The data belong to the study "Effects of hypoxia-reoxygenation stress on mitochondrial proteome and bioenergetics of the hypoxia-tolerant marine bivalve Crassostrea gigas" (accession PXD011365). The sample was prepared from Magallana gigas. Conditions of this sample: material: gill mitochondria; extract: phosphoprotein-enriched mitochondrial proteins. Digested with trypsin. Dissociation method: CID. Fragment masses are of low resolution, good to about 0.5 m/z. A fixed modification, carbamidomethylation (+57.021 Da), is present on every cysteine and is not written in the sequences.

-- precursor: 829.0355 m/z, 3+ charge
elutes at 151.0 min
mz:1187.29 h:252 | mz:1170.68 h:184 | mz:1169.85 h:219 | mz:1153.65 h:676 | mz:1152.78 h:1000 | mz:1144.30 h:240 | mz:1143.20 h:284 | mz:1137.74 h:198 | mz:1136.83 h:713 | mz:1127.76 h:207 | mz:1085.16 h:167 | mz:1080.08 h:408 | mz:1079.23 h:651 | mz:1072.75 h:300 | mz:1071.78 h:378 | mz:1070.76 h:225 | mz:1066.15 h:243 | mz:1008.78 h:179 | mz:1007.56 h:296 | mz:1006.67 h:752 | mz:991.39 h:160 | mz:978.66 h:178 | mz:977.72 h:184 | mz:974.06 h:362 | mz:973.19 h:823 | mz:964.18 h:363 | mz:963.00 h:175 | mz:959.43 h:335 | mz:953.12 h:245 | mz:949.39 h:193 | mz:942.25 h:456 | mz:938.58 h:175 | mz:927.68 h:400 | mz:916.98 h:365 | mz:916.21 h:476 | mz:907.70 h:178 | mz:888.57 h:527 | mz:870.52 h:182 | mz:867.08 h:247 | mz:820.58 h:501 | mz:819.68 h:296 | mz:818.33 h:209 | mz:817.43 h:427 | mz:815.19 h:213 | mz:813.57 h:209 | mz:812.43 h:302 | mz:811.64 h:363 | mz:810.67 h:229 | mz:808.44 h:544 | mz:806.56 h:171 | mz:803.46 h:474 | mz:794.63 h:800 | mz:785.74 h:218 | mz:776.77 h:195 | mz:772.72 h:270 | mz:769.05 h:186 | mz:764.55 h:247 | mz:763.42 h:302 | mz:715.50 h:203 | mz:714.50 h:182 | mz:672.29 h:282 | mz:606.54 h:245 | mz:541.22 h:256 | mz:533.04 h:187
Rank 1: unidentified